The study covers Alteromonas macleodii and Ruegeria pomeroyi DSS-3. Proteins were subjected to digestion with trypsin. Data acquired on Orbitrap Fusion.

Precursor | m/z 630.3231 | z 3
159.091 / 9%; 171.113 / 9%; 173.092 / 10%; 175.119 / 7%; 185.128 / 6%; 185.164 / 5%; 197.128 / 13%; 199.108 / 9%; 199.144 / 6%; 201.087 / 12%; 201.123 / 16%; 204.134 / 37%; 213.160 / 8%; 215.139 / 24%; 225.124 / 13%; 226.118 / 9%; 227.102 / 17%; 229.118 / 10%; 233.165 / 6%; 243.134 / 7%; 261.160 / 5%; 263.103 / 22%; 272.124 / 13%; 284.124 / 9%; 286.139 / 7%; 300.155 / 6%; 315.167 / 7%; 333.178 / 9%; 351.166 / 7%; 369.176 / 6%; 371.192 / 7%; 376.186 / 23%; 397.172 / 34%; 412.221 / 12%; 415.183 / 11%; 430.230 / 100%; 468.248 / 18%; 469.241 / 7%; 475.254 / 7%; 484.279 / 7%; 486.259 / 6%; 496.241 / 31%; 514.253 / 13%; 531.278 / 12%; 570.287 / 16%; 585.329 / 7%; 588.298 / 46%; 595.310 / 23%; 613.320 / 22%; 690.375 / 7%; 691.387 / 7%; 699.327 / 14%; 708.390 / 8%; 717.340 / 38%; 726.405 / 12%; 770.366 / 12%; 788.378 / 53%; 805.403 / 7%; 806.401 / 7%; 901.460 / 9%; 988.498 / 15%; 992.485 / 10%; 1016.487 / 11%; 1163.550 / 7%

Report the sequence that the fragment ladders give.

A precursor at m/z 630.3231 with charge 3+ means a neutral mass of 1887.947 Da.

y series, C-terminal end first, starting from the mass of water plus a proton (19.018):
y2 204.134: +185.116 = tentatively G + K, order unknown
y3 333.178: +129.044 = E
y4 430.230: +97.052 = P
y5 531.278: +101.048 = T
y6 588.298: +57.020 = G
y7 717.340: +129.042 = E
y8 788.378: +71.038 = A
y9 901.460: +113.082 = L/I
y10 1016.487: +115.027 = D
y11 1163.550: +147.063 = F
Gap from the last y ion to MH+: 725.40 = unidentified residues

The b series goes from the N-terminus, and its starting value is a proton (1.007):
b2 243.134: +242.127 = tentatively E + L/I, or K + N, order unknown
b3 300.155: +57.021 = G
b4 415.183: +115.028 = D
b5 514.253: +99.070 = V
b6 613.320: +99.067 = V
b7 726.405: +113.085 = L/I
b9 988.498: +262.093 = tentatively D + F, or M + M, order unknown

The steps fix [242.127]GDVVLFDLAEGTPE[185.116], where a mass stands for residues that they leave open. I and L are not distinguished.

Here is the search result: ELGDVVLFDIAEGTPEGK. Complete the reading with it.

EL accounts for the 242.127 gap (calc. 242.127).
GK accounts for the 185.116 gap (calc. 185.116).
The whole peptide comes to 1887.947 Da, against 1887.947 measured.

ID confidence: near certain, 99%
Fragment matches: 430.230: y4 | 788.378: y8 | 588.298: y6 | 717.340: y7 | 204.134: y2 | 397.172: b4-H2O | 496.241: b5-H2O | 215.139: a2 | 595.310: b6-H2O | 376.186: LFD internal | 613.320: b6 | 263.103: FD internal | 227.102: PE internal | 570.287: y6-H2O | 201.123: DI-CO internal | 988.498: b9 | 699.327: y7-H2O | 514.253: b5 | 225.124: b2-H2O | 272.124: GDV internal | 531.278: y5 | 201.087: AE internal | 726.405: b7 | 770.366: y8-H2O | 412.221: y4-H2O | 415.183: b4 | 1016.487: y10 | 173.092: AE-CO internal | 229.118: DI internal | 171.113: LG internal | 333.178: y3 | 199.108: TP internal | 284.124: PEG internal | 901.460: y9 | 708.390: b7-H2O | 213.160: VL internal | 243.134: b2 | 371.192: GDVV internal | 475.254: VLFD internal | 1163.550: y11 | 315.167: y3-H2O | 286.139: y6-NH3 2+ | 233.165: LF-CO internal | 199.144: VV internal | 486.259: a5 | 185.128: IA internal | 300.155: b3 | 185.164: VL-CO internal | 261.160: LF internal